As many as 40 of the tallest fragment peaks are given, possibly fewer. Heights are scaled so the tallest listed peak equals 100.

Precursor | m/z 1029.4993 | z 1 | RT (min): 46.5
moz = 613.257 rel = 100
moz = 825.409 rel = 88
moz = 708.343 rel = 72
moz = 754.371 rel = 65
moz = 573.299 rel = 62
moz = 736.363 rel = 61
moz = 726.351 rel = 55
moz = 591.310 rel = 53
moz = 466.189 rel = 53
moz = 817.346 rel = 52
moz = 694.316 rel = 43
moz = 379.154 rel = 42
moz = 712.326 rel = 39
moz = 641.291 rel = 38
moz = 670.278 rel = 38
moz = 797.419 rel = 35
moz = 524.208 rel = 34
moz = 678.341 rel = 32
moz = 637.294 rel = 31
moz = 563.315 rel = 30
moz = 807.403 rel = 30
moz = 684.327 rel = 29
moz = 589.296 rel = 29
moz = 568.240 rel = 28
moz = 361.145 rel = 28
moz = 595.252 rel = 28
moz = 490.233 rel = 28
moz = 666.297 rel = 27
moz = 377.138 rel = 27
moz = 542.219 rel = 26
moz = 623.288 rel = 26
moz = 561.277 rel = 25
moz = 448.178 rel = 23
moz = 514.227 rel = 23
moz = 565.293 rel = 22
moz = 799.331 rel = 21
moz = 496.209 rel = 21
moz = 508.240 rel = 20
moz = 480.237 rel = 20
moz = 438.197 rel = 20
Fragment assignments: {"int. FSGS": 379.15, "a6": 563.32, "b6-H2O": 573.30, "b6": 591.31, "y6": 670.28, "b7-H2O": 736.36, "b7": 754.37, "a8": 797.42, "y7-H2O": 799.33, "b8-H2O": 807.40, "y7": 817.35, "b8": 825.41}
Interpretation: IVFSGSYAW (very strong)
PTMs: none
Theoretical neutral mass: 1028.4967 Da
Cleavages seen: 5 of 8
Protein match: Type-1 angiotensin II receptor-associated protein (AGTRAP, Q6RW13)
Position in protein: 24-32
Organism: Homo sapiens
Precursor neutral mass: 1028.492 Da
Residues the ladder does not order: I1-V2, S4-S6

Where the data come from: Material from Homo sapiens was analysed. Recorded for this sample: material: pleural effusion cells; clinical group: epithelioid malignant pleural mesothelioma; extract: HLA class I peptides (W6/32 immunoprecipitation). No protease was added before measurement. Tandem mass spectra were obtained on Bruker Daltonics timsTOF series.